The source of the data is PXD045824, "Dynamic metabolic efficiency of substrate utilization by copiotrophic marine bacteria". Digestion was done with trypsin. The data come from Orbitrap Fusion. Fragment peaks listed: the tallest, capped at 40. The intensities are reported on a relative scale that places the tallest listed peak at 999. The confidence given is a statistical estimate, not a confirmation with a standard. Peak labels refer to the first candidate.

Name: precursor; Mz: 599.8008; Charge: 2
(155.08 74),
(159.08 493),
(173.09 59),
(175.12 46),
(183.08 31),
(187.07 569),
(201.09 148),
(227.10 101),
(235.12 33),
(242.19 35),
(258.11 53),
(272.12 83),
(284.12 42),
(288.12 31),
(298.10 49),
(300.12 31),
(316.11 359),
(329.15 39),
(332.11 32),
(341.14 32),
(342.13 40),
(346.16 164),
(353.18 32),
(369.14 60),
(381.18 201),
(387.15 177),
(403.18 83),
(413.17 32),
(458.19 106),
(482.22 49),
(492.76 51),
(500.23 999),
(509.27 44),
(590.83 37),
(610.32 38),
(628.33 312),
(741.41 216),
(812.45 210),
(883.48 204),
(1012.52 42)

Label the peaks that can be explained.
346.16 y(3) +PET, 403.18 y(4) +G, 500.23 y(5) +P, 628.33 y(6) +K, 741.41 y(7) +L, 812.45 y(8) +A, 883.48 y(9) +A, 1012.52 y(10) +E, 187.07 b(2) +DA, 316.11 b(3) +E, 387.15 b(4) +A, 458.19 b(5) +A, 482.22 y(5)-H2O, 610.32 y(6)-H2O, 298.10 b(3)-H2O, 369.14 b(4)-H2O, 159.08 a(2), 288.12 a(3), 155.08 int. PG, 173.09 int. AE-CO, 183.08 int. AE-H2O, 201.09 int. AE, 227.10 int. PE, 242.19 int. LK, 272.12 int. AEA, 284.12 int. GPE, 381.18 int. PGPE

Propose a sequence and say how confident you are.
DAEAALKPGPET (very high)

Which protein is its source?
Sec-independent protein translocase protein TatB (tatB, Q5LQ14, Ruegeria pomeroyi), residues 141 to 152.

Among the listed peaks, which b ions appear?
b2, b3, b4 and b5.